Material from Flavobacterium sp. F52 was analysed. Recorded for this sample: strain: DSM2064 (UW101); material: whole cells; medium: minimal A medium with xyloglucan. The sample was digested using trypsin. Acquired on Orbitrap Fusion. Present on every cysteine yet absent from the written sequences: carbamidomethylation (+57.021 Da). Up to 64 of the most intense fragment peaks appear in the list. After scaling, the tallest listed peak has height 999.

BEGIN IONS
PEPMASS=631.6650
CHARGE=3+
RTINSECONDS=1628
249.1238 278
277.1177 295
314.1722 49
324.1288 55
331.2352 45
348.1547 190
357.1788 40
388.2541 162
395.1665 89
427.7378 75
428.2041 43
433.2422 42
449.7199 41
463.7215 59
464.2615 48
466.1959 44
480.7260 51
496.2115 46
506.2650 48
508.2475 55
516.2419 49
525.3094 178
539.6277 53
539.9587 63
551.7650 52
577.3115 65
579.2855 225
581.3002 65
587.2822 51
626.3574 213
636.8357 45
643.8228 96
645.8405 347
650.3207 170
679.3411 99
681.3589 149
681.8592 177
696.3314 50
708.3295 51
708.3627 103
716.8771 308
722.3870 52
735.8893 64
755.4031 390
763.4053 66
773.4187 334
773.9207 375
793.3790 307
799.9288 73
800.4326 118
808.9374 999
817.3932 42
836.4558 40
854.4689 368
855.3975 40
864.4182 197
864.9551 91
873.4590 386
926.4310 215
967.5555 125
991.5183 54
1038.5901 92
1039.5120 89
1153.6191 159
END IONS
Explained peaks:
* 331.2352 = y3
* 388.2541 = y4
* 525.3094 = y5
* 626.3574 = y6
* 755.4031 = y7
* 854.4689 = y8
* 427.7378 = y8++
* 967.5555 = y9
* 1038.5901 = y10
* 1153.6191 = y11
* 577.3115 = y11++
* 645.8405 = y12++
* 681.3589 = y13++
* 716.8771 = y14++
* 773.4187 = y15++
* 808.9374 = y16++
* 539.6277 = y16+++
* 873.4590 = y17++
* 277.1177 = b2
* 348.1547 = b3
* 855.3975 = b8
* 428.2041 = b8++
* 926.4310 = b9
* 463.7215 = b9++
* 1039.5120 = b10
* 817.3932 = b16++
* 836.4558 = y8-H2O
* 636.8357 = y12-H2O++
* 708.3627 = y14-NH3++
* 799.9288 = y16-H2O++
* 800.4326 = y16-NH3++
* 249.1238 = a2
* 314.1722 = int EAL
* 324.1288 = int AHD
* 395.1665 = int AAHD
* 539.9587 = y16+++ 13C
* 681.8592 = y13++ 13C
* 773.9207 = y15++ 13C
Top candidate: FEALAAHDAIVETHGALK - very high, 99%
Chemical formula: C85H133N23O26
Theoretical neutral mass: 1891.9792 Da
Share of listed intensity explained: 76%
Cleavages seen: 16 of 17
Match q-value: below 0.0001
Source protein: Fumarate hydratase class II (fumC, A0ABY0LU02)
Location: 266-283
Order not shown by the fragments: L17-K18